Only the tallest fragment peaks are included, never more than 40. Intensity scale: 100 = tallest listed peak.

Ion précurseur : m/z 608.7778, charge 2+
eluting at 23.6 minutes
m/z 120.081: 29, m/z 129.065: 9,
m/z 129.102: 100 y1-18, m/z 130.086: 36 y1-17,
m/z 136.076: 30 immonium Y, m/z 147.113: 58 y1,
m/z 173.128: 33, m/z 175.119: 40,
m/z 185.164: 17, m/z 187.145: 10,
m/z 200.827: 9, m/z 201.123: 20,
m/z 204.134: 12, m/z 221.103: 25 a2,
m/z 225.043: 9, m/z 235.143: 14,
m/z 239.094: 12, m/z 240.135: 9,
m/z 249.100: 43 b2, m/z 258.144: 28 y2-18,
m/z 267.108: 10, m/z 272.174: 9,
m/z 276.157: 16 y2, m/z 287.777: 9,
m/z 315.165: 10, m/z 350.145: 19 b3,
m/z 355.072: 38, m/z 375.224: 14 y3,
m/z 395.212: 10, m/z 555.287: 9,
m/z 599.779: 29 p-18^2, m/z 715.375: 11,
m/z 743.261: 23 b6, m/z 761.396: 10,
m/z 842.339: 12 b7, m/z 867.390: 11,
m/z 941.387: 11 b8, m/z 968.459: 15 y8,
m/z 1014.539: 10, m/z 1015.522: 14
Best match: [Gln->pyro-Glu]-QHTYDDVVEK
Reliability: 99%
Competing matches: none in contention
PTMs: cyclisation to pyroglutamate on the N-terminus; Formula: C53H77N13O20; Calculated monoisotopic mass: 1215.5408 Da; Precursor mass error: +0.2 ppm; Intensity explained: 55%; Neutral mass: 1215.541 Da; Stretches of unproven order: Q1-H2, Y4-D6

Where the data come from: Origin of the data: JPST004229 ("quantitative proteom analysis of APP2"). Source organism: Arabidopsis thaliana. For digestion, trypsin was used. Setup: Orbitrap Exploris 480, HCD.